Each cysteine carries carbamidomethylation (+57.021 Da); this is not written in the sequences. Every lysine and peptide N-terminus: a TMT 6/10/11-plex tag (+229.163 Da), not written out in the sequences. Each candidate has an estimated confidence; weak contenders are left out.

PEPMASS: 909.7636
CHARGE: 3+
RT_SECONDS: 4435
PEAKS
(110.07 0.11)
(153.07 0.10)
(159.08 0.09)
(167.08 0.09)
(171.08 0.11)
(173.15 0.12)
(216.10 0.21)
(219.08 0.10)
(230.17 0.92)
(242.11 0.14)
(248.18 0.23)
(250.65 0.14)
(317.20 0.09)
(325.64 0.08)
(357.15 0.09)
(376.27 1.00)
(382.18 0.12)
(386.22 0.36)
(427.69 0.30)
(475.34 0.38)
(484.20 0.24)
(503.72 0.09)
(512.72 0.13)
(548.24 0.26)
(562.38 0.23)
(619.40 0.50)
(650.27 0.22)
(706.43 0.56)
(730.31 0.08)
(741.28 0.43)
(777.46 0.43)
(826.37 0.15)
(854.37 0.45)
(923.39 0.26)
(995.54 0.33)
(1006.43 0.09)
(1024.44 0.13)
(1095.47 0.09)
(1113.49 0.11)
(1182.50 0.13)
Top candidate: SS[+79.9663]PCLSTASQMSSVSMASGSVK
ID confidence: 98%
Other contenders: nothing close
Modified residues: phosphorylation on S2
Elemental formula: C102[13C]8H190N27[15N]2O42PS3
Cleavages seen: 12 of 21
Protein match: Calmodulin-regulated spectrin-associated protein 1 (CAMSAP1, Q5T5Y3)
Species: Homo sapiens
Neutral mass: 2726.269 Da
Stretches of unproven order: P3-C4, S6-A8, S9-V14, S15-M16
Peak identities:
376.27	y1
475.34	y2
562.38	y3
619.40	y4
706.43	y5
777.46	y6
995.54	y8
317.20	b1
484.20	b2
741.28	b4
854.37	b5
1113.49	b8
386.22	b2-H3PO4
923.39	b6-H2O
1024.44	b7-H2O
1095.47	b8-H2O
1182.50	b9-H2O
826.37	a5
159.08	internal-AS
216.10	internal-SQ
219.08	internal-MS
230.17	tag ion

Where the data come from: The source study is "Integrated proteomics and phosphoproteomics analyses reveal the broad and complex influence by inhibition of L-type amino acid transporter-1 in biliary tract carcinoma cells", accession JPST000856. Sample from Homo sapiens. Recorded for this sample: strain: HuCCT1; material: biliary tract cancer cells; extract: IMAC phosphopeptide enrichment. Enzymatic digestion was performed using trypsin. Spectrometer: Q Exactive.